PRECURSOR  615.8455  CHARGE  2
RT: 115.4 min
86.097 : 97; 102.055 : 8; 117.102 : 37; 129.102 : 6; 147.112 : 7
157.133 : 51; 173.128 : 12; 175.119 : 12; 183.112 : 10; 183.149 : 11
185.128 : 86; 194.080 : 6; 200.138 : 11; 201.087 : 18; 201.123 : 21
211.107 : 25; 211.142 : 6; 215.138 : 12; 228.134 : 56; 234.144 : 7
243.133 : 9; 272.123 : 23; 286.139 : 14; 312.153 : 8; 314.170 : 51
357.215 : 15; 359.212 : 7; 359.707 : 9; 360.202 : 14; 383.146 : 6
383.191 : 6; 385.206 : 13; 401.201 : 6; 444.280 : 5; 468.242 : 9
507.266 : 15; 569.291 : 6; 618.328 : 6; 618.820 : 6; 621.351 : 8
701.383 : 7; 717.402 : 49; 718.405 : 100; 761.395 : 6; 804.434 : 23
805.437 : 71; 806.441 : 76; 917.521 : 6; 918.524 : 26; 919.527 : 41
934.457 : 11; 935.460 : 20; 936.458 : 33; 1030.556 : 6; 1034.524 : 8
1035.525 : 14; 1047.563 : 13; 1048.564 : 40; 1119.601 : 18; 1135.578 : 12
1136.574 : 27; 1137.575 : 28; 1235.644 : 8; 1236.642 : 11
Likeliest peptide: LAELSPIFANR [0.99]
Modified residues: none
Monoisotopic mass: 1229.6768 Da
Error: -0.3 ppm
Matched intensity: 30%
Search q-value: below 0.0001
Protein match: Protein LDB19 (LDB19, Q12502)
Position in protein: 595-605
Taxon: Saccharomyces cerevisiae
Order taken from the database: L1-A2, P6-I7, A9-N10
Ion assignments:
- imm L/I, 86.097
- imm E, 102.055
- a2, 157.133
- y1, 175.119
- b2, 185.128
- b3, 314.170
- y3, 360.202
- internal AELS, 401.201
- y4, 507.266
- y6, 717.402
- y7, 804.434
- y8, 917.521

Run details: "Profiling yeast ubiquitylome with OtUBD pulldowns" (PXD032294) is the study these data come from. The sample analysed here came from Saccharomyces cerevisiae. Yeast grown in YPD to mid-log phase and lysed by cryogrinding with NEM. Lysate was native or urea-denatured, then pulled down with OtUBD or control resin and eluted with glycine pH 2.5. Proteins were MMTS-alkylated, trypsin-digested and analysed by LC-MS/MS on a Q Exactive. The sample: material: whole cell lysate, affinity pulldown eluate; medium: YPD; time: mid-exponential phase. Proteolytic enzyme: trypsin. Source instrument: Q Exactive.